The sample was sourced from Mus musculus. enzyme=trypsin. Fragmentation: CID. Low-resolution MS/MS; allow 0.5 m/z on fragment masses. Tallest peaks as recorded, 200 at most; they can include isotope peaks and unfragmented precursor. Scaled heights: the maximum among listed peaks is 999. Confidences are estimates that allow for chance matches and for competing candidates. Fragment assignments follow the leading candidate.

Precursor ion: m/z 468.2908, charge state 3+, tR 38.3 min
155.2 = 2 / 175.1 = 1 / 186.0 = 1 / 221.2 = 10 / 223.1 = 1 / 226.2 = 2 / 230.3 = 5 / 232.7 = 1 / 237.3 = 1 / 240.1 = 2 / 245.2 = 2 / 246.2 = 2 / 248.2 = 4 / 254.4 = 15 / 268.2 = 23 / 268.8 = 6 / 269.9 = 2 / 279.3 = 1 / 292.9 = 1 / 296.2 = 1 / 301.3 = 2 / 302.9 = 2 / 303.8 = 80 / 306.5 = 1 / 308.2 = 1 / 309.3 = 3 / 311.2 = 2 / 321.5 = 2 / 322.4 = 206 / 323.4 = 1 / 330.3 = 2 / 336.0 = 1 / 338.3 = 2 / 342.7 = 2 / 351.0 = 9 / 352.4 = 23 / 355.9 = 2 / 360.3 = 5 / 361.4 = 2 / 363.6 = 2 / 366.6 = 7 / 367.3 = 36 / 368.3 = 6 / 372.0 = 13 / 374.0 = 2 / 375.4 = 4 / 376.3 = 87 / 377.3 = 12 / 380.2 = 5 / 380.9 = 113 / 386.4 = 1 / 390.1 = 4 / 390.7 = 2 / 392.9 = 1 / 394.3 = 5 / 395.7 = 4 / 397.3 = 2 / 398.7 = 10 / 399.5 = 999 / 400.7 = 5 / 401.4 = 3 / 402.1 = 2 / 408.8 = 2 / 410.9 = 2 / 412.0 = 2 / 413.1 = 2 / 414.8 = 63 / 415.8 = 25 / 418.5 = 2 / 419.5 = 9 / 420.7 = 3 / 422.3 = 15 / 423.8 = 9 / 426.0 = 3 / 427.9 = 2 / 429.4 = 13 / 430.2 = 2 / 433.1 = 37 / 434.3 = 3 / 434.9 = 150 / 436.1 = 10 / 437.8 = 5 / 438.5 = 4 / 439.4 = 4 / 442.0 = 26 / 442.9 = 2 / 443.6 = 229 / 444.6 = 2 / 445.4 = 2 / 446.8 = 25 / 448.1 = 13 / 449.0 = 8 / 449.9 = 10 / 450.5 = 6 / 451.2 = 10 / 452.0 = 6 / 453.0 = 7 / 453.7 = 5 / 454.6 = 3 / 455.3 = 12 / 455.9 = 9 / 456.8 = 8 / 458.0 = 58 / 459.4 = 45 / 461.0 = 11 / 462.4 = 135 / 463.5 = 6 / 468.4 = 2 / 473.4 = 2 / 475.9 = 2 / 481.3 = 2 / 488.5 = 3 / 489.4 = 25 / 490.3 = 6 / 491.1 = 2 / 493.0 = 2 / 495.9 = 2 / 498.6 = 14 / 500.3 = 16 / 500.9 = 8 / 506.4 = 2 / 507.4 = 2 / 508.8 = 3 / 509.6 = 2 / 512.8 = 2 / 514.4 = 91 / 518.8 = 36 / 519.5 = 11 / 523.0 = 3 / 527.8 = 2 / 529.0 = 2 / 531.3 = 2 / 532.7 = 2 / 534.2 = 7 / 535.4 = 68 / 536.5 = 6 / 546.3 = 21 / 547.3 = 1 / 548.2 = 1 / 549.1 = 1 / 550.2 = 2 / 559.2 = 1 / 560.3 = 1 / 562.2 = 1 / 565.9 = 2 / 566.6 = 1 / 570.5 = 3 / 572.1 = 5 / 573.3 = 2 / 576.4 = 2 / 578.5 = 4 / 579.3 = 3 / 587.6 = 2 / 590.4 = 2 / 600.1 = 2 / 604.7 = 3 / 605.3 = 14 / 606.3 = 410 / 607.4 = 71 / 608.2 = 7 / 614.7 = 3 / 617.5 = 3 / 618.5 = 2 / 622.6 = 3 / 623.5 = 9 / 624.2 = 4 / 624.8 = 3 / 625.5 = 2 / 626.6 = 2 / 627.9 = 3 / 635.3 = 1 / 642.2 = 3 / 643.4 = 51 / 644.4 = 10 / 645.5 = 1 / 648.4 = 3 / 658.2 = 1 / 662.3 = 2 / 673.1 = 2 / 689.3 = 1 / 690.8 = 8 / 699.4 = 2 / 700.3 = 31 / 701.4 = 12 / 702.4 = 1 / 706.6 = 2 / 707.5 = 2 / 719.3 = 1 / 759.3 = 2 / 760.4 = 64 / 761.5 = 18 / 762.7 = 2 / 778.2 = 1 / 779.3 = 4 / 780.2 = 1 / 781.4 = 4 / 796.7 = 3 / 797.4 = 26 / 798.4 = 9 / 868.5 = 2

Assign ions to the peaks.
ion	m/z
y6^2	399.5
b4	606.3
y4^2	322.4
y7^2	434.9
precursor-H2O^3	462.4
b6^2	380.9
b9^2	514.4
y1	376.3
b4^2	303.8
b4+i	607.4
b3	535.4
b6	760.4
b8^2	458.0
y4	643.4
b1	367.3
y9^2	518.8
y5	700.3
y6	797.4
y2	489.4
b3^2	268.2
b5^2	352.4
y3	546.3
b6+i	761.5
y1+i	377.3
y5+i	701.4
y4+i	644.4
y6+i	798.4
b1+i	368.3
y2+i	490.3
b3+i	536.5
y3+i	547.3

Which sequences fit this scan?
(tmt)-HPAAPGPGLK(tmt)
Confidence: 0.99
Not ruled out: none

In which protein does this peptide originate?
Heparan sulfate glucosamine 3-O-sulfotransferase 1 (Hs3st1, O35310), residues 21 to 30.

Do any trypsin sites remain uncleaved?
No.

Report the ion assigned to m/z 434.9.
The peak at m/z 434.9 comes from y7^2, that is, the last 7 residues (APGPGLK), charge 2+.